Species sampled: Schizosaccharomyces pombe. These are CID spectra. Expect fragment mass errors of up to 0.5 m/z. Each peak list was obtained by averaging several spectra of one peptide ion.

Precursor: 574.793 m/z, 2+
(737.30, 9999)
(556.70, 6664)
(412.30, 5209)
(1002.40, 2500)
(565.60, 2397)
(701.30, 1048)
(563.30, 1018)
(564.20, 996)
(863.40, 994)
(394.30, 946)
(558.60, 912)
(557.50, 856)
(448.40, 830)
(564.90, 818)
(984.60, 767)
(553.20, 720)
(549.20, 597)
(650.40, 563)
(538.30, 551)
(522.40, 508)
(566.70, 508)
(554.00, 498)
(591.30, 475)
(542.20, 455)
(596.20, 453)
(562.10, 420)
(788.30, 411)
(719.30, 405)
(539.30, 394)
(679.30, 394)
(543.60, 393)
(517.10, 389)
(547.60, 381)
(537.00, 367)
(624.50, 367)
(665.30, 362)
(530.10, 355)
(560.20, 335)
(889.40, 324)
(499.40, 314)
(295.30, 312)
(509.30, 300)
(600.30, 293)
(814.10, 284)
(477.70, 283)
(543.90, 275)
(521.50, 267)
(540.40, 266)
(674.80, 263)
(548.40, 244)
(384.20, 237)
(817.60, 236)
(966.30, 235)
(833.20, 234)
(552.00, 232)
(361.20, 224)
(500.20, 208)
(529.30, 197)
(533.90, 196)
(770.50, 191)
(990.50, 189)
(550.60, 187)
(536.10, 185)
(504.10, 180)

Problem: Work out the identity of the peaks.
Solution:
- 361.20: y3
- 384.20: a5
- 394.30: b5-H2O
- 412.30: b5
- 448.40: y4
- 499.40: b6
- 549.20: y5
- 565.60: p-H2O^2
- 600.30: b7
- 650.40: y6
- 701.30: b8
- 719.30: y7-H2O
- 737.30: y7
- 788.30: b9
- 889.40: b10
- 984.60: b11-H2O
- 1002.40: b11

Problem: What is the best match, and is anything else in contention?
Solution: SAPGVSTTSTIQ
Est. probability: 99%

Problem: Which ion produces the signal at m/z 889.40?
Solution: m/z 889.40 is due to b10, that is, the first 10 residues (SAPGVSTTST), charge 1+.

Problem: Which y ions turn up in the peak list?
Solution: y3, y4, y5, y6 and y7.

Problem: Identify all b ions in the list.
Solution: b5, b6, b7, b8, b9, b10 and b11.